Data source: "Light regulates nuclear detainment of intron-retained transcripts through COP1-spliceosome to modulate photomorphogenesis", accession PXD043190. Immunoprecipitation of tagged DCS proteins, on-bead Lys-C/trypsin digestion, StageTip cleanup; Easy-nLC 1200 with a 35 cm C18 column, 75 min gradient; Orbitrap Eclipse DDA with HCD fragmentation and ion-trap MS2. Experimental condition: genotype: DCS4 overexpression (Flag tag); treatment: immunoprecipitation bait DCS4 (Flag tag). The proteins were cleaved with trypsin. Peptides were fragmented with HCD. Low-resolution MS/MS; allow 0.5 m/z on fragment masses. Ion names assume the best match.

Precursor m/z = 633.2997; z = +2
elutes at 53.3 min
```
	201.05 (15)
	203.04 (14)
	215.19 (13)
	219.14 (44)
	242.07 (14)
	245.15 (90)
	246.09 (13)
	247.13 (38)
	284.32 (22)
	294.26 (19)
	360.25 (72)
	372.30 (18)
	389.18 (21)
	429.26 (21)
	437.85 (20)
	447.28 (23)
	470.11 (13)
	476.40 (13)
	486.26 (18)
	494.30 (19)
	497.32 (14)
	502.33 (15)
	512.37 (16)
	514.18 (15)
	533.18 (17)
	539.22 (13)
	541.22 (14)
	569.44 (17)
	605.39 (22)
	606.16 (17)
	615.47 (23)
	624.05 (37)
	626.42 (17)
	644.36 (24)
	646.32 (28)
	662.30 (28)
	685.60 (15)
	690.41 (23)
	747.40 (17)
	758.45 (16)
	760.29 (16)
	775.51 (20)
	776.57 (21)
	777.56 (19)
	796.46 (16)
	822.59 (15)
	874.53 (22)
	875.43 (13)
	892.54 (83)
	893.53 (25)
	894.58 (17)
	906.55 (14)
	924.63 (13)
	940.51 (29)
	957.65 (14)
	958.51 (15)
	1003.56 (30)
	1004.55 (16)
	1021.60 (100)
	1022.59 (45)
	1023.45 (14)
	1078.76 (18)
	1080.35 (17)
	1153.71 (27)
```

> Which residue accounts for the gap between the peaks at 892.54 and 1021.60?
Gap: 129.06 | Match: glutamate (E) | Residue mass: 129.04

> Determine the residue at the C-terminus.
Residue: leucine or isoleucine (L/I).

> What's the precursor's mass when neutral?
1264.585 Da, from (m/z − 1.00728) × 2.

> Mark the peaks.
{"y_2+ +IL": 245.15, "y_9+": 906.55, "b_2+ +M(ox)V": 247.13, "b_3+ +L": 360.25, "b_4+ +S": 447.28, "b_7+ +GEG": 690.41, "b_9+ +SD": 892.54, "b_10+ +E": 1021.60, "b_4-H2O+": 429.26, "b_5-H2O+": 486.26, "a_2+": 219.14, "a_6+": 605.39, "p-H2O++": 624.05, "b_9+ iso1": 893.53, "b_10+ iso1": 1022.59}

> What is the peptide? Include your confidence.
* M(ox)VLSGEGSDEIL (confident, 99%)

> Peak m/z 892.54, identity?
m/z 892.54 corresponds to b_9+, i.e. the first 9 residues (MVLSGEGSD), charge 1+.

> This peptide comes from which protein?
Asparagine synthetase [glutamine-hydrolyzing] 2 (ASN2, Q9LV77), residues 338 to 349; number of other genes with the same peptide: 1.

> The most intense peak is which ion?
The m/z 1021.60 peak is b_10+, meaning the first 10 residues (MVLSGEGSDE), charge 1+.